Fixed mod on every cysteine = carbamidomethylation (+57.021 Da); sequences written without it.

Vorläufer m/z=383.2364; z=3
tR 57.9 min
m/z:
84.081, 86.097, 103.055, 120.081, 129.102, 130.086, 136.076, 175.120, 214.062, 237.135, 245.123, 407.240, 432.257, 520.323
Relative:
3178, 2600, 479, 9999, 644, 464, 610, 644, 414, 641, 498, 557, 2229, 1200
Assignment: VHLGIPVGISR
Estimated confidence: firm
Modified residues: none | Matched intensity: 35% | Residues whose order the peaks leave open: V1-H2, L3-G4, P6-V7, G8-S10
Annotated peaks:
86.097 L/I immonium
175.120 y1
237.135 b2
245.123 y2-NH3
407.240 b4
432.257 y4
520.323 b5

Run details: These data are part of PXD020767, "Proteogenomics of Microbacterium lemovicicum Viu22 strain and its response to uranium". organism=Microbacterium sp. LEw-1055. Experimental condition: strain: Viu22. The peptides come from proteins digested with trypsin. Measured on Q Exactive HF.